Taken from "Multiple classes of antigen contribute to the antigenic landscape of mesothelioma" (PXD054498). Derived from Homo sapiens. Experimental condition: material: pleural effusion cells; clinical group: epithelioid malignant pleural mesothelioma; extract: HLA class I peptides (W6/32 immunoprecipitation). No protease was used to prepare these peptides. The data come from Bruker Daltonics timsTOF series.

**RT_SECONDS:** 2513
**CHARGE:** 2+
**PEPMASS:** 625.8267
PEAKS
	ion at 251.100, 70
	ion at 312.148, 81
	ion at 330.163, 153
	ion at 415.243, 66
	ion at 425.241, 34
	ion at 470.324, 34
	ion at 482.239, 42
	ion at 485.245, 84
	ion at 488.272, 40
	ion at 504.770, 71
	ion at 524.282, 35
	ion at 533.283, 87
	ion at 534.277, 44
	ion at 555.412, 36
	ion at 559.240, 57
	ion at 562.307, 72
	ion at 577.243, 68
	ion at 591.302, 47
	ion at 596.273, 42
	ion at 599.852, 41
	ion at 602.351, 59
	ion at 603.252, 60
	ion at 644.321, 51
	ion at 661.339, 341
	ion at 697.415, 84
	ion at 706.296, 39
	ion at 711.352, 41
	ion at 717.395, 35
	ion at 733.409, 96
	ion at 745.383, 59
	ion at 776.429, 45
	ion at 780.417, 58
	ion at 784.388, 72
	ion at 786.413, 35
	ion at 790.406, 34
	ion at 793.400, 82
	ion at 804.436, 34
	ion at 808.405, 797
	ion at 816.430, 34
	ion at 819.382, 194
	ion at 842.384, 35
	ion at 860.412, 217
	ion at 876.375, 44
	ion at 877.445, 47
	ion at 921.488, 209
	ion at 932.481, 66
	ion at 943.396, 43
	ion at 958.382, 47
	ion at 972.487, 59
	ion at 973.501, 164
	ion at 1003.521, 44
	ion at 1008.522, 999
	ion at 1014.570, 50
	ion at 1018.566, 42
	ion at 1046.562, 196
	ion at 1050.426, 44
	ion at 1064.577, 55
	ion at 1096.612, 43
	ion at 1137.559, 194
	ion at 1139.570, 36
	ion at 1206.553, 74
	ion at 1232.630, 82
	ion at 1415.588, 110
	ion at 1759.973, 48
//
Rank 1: LESLFQRTAW
How sure: confident
Other possibilities: none
Theoretical neutral mass: 1249.6455 Da
Precursor error: -5.3 ppm
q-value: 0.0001
From protein: Eukaryotic translation initiation factor 2 subunit 1 (EIF2S1, P05198)
Protein positions: 127-136
Organism: Homo sapiens
What each peak is:
  312.148 b3-H2O
  330.163 b3
  425.241 b4-H2O
  488.272 b8++
  504.770 y8++
  533.283 y4
  534.277 y4 isotope
  644.321 y5-NH3
  661.339 y5
  790.406 y6-H2O
  808.405 y6
  921.488 y7
  1008.522 y8
  1018.566 a9
  1046.562 b9
  1137.559 y9